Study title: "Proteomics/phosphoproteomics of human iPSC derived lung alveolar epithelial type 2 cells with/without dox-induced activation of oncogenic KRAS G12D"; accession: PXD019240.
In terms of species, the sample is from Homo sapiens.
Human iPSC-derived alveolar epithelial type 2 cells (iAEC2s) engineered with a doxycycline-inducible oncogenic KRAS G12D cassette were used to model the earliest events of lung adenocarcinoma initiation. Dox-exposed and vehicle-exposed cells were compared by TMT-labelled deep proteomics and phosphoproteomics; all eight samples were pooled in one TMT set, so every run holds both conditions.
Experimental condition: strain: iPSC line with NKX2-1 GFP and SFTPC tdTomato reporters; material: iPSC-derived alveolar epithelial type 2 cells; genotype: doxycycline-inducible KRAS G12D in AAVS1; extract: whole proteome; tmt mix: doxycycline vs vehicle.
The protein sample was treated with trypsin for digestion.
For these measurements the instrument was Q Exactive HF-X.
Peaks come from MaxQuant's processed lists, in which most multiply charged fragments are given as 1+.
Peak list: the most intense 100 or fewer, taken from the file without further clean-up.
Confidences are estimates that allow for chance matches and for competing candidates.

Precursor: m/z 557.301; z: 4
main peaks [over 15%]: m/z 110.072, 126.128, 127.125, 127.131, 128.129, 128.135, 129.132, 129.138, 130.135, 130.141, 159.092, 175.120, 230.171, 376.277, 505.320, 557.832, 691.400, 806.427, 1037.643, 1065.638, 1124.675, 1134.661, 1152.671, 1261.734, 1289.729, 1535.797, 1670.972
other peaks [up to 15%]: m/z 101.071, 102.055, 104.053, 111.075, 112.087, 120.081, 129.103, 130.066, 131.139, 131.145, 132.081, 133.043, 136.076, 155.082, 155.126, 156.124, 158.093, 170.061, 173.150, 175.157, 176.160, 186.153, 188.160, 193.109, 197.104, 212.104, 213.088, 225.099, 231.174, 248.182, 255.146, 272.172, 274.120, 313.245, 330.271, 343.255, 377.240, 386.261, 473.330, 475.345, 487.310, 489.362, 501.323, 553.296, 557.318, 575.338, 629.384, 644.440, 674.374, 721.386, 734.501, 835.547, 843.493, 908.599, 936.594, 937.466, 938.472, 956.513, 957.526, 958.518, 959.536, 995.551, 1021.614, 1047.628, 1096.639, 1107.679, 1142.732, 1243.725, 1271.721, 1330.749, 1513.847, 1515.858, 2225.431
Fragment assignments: y(1) +K[TMT6plex] (376.277), y(2) +E (505.320), y(3) +W (691.400), y(4) +D (806.427), y(5) +M (937.466), b(1) +[TMT6plex]-F (377.240), b(2) +K[TMT6plex] (734.501), b(3) +T (835.547), b(4) +T (936.594), b(5) +E (1065.638), b(6) +S (1152.671), b(7) +H (1289.729), b(9) +MD (1535.797), y(2)-18 (487.310), y(3)-17 (674.374), b(5)-18 (1047.628), b(6)-18 (1134.661), b(7)-18 (1271.721), a(4) (908.599), a(5) (1037.643), a(6) (1124.675), a(7) (1261.734), int(SH-28) (197.104), int(SH) (225.099), E immonium (102.055), M immonium (104.053), H immonium (110.072), F immonium (120.081), W immonium (159.092), tag ion (230.171), reporter (126.128), reporter (127.125), reporter (127.131), reporter (128.129), reporter (128.135), reporter (129.132), reporter (129.138), reporter (130.135), reporter (130.141), reporter (131.139), reporter (131.145), H immonium 13C (111.075), tag ion 13C (231.174)
Call: [TMT6plex]-FK[TMT6plex]TTESHMDWEK[TMT6plex]
ID confidence: very strong
PTMs: a TMT 6/10/11-plex tag on the N-terminus, a TMT 6/10/11-plex tag on K2 and a TMT 6/10/11-plex tag on K12
Calculated monoisotopic mass: 2225.1759 Da
Bond coverage: 11 of 11
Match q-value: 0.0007
Protein match: Nucleolar transcription factor 1 (UBTF, P17480)
Position in protein: 46-57
Protein's organism: Homo sapiens
Residues the ladder does not order: none